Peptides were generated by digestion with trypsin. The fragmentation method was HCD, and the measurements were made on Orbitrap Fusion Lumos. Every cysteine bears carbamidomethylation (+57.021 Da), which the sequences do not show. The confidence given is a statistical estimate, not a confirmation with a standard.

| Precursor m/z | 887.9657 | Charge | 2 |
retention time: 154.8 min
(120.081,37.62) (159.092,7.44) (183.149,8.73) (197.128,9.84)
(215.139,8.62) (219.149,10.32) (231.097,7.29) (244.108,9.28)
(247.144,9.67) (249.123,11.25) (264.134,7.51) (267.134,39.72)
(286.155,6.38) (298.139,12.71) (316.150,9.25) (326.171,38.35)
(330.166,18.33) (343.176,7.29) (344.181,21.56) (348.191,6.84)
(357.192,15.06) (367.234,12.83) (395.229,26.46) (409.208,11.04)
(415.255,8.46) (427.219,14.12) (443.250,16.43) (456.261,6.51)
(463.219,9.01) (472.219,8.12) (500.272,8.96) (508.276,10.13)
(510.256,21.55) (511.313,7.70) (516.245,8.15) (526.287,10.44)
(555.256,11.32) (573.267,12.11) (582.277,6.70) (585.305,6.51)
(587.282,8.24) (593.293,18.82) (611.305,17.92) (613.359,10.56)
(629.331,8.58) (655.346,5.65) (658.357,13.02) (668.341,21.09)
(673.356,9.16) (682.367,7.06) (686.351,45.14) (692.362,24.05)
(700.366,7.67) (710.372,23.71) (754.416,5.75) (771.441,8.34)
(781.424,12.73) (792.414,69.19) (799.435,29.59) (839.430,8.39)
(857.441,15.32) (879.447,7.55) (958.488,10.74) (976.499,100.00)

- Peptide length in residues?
  It contains 16 residues.

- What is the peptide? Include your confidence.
  ITEVWGIPSPIDTVFT
Est. probability: 99%

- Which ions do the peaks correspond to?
  y2 +FT: 267.13
y5 +DTV: 582.28
y7 +PI: 792.41
y8 +S: 879.45
y9 +P: 976.50
b2 +IT: 215.14
b3 +E: 344.18
b4 +V: 443.25
b5 +W: 629.33
b6 +G: 686.35
b7 +I: 799.44
y2-H2O: 249.12
y3-H2O: 348.19
y9-H2O: 958.49
b2-H2O: 197.13
b3-H2O: 326.17
b6-H2O: 668.34
b7-H2O: 781.42
a4: 415.26
a6: 658.36
a7: 771.44
internal VF-CO: 219.15
internal TE: 231.10
internal WG: 244.11
internal VF: 247.14
internal VW: 286.16
internal DTV-H2O: 298.14
internal DTV: 316.15
internal TEV: 330.17
internal VWG: 343.18
internal WGI: 357.19
internal IPSP: 395.23
internal PIDT: 427.22
internal VWGI: 456.26
internal DTVF: 463.22
internal EVWG: 472.22
internal PSPID: 510.26
internal TEVW: 516.25
internal PIDTV: 526.29
internal PSPIDT: 611.31
internal PIDTVF: 673.36
F immonium: 120.08
W immonium: 159.09

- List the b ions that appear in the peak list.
  b2, b3, b4, b5, b6 and b7.

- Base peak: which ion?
  The signal at m/z 976.499 corresponds to y9, namely the last 9 residues (PSPIDTVFT), charge 1+.